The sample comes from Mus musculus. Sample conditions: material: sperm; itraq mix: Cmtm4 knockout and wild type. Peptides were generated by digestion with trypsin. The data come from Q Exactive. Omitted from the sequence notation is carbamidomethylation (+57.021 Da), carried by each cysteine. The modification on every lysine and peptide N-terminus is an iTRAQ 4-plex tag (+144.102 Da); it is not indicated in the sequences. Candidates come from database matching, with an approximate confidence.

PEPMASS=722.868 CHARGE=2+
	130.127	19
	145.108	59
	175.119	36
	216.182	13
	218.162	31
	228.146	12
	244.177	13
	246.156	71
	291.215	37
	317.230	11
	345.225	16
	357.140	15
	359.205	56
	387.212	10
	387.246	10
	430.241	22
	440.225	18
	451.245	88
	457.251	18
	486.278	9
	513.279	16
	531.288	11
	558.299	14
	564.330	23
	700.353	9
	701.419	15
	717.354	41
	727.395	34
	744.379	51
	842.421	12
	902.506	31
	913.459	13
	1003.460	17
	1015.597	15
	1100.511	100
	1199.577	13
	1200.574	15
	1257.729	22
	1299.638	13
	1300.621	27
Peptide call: TVPGSDWTPNAR [very high]
Mods: only the fixed ones; Calculated mass: 1443.7228 Da; Backbone bonds with an ion: 8 of 11; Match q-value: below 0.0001; Measured neutral mass: 1443.721 Da; Order not fixed by the main ion series: G4-D6, P9-N10
Peak labels:
1100.511,y10+
246.156,b1+
145.108,tag ion
744.379,y6+
175.119,y1+
218.162,a1+
440.225,y4-NH3+
457.251,y4+
1003.460,y9+
345.225,b2+
357.140,internal PGSD
558.299,y5+
1199.577,b10+
228.146,y2-H2O+
317.230,a2+
Likely interfering peptide: VDATADYICK [z=2] - y1+ 291.215, b2+ 359.205, b3+ 430.241, y2+ 451.245, b4+ 531.288, y3+ 564.330, b6+ 717.354, y4+ 727.395, y5+ 842.421, y6+ 913.459, y9+ 1200.574